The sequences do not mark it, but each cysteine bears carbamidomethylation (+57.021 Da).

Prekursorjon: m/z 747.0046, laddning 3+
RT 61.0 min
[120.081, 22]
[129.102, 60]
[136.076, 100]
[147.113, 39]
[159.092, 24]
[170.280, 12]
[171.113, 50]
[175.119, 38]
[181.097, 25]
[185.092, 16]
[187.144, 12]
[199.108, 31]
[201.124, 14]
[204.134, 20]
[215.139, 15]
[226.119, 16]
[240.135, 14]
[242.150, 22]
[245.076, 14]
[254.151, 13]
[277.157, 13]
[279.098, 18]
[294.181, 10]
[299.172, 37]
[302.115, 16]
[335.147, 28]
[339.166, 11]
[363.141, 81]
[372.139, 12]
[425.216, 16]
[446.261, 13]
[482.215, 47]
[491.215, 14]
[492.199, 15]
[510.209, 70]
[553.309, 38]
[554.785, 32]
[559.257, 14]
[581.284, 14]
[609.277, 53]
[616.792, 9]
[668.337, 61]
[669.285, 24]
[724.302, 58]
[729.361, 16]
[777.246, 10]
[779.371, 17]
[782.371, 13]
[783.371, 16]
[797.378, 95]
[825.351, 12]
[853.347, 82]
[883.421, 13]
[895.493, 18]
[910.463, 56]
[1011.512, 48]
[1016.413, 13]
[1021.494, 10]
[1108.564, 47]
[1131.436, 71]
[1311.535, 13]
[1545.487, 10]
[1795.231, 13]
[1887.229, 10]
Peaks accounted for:
147.113,y1 +K
553.309,y4 +SYR
277.157,y4²⁺
668.337,y5 +D
797.378,y6 +E
910.463,y7 +I
1011.512,y8 +T
1108.564,y9 +P
554.785,y9²⁺
363.141,b3 +(-17.03)-QNH
510.209,b4 +F
609.277,b5 +V
724.302,b6 +D
853.347,b7 +E
1016.413,b8 +Y
1131.436,b9 +D
129.102,y1-H2O
779.371,y6-H2O
492.199,b4-H2O
1311.535,b11-H2O
335.147,a3
482.215,a4
581.284,a5
825.351,a7
171.113,int PT-CO
181.097,int PT-H2O
187.144,int TI-CO
199.108,int PT
215.139,int TI
245.076,int DE
279.098,int YD
491.215,int FVDE
120.081,imm F
136.076,imm Y
Best match: (-17.03)-QNHFVDEYDPTIEDSYRK
Probability: 0.99
Next best: -
Modified residues: cyclisation to pyroglutamate on the N-terminus
Elemental formula: C99H139N25O35
Calculated monoisotopic mass: 2237.9865 Da
Intensity explained: 74%
Neutral mass: 2237.992 Da

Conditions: Species sampled: Homo sapiens. Experimental condition: clinical group: histologically normal; time: fetal; material: liver; extract: basic reversed-phase peptide fractionation; method: basic reversed-phase fractionation, LTQ Orbitrap Elite; fraction: 11. Acquired with HCD fragmentation.